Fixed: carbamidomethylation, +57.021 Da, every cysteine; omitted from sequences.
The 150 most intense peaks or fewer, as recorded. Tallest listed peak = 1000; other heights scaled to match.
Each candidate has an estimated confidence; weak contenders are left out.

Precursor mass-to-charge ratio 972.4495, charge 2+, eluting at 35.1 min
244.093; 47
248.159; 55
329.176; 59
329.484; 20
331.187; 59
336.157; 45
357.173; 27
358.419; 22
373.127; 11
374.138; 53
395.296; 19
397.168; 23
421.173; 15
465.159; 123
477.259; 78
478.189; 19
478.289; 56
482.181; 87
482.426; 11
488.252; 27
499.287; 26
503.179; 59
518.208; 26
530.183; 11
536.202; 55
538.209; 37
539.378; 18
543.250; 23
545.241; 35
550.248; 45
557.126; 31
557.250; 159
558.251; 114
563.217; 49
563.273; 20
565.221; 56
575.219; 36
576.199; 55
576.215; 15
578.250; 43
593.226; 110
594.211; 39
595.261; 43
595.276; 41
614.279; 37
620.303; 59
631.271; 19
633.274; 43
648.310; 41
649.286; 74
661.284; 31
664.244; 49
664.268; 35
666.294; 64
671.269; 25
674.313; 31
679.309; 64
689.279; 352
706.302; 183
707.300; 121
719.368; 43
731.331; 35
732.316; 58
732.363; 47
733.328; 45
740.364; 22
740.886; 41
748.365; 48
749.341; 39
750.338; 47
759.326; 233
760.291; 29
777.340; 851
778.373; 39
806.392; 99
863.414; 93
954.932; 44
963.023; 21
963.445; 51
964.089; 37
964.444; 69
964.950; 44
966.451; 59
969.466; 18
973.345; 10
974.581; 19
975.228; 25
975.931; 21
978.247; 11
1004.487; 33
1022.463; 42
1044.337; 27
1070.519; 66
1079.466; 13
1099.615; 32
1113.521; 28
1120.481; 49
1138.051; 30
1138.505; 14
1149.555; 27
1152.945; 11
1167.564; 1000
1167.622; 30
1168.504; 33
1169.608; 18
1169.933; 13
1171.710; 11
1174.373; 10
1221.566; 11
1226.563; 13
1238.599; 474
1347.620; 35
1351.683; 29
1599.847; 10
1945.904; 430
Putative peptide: GYEDQLAPTYSNQTQTK
How sure: 99%
Alternative assignments: none in contention
Mods: none | Theoretical neutral mass: 1942.8908 Da | Matched intensity: 54% | Bond coverage: 10 of 16 | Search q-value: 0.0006 | From protein: TonB-dependent receptor (Fjoh_3901, A5FD15) | Species: Flavobacterium johnsoniae | Observed mass: 1942.884 Da | Order taken from the database: G1-D4, N12-Q13, T14-Q15, T16-K17
Assigned peaks:
244.093	int(DQ)
248.159	y_2
465.159	b_4
477.259	y_4
536.202	int(YEDQ)
565.221	a_5
575.219	b_5-H2O
576.199	b_5-NH3
593.226	b_5
689.279	b_6-NH3
706.302	b_6
707.300	b_6 13C
719.368	y_6
740.364	y_13²⁺
749.341	a_7
759.326	b_7-H2O
777.340	b_7
806.392	y_7
963.445	precursor-H2O²⁺
969.466	y_8
1070.519	y_9
1120.481	b_10-H2O
1138.505	b_10
1149.555	y_10-H2O
1167.564	y_10
1221.566	y_11-NH3
1238.599	y_11
1351.683	y_12

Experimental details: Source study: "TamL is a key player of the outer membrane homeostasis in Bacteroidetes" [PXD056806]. organism=Flavobacterium johnsoniae. Experimental condition: medium: CYE medium. The protease here was trypsin. The experiment used timsTOF Pro as its mass spectrometer.